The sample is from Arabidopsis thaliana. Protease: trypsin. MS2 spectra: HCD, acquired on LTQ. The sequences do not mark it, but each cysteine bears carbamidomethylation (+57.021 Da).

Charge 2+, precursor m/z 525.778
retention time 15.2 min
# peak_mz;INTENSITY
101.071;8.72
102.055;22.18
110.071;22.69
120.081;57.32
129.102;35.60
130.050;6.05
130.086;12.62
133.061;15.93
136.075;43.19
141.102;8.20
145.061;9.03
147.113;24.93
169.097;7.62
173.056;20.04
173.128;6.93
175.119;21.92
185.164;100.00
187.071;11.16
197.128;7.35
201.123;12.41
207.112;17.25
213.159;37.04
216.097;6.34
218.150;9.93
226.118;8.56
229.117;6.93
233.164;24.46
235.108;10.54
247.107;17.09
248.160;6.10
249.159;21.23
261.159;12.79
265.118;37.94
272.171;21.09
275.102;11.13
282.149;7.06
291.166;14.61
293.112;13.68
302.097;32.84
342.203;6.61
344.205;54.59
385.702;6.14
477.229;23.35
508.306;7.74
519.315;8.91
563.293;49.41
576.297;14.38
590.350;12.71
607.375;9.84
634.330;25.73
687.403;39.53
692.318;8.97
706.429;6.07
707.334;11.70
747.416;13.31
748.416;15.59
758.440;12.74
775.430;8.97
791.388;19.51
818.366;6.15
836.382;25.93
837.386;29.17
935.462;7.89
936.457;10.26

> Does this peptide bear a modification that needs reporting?
Modifications to report: none.

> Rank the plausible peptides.
EYAPAGTLTK
Reliability: almost certain, 99%

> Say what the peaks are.
147.113 = y(1) +K, 248.160 = y(2) +T, 519.315 = y(5) +GTL, 590.350 = y(6) +A, 687.403 = y(7) +P, 344.205 = y(7)²⁺, 758.440 = y(8) +A, 293.112 = b(2) +EY, 129.102 = y(1)-H2O, 130.086 = y(1)-NH3, 275.102 = b(2)-H2O, 102.055 = a(1), 265.118 = a(2), 226.118 = internal PAG, 136.075 = Imm-Y

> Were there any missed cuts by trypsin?
No.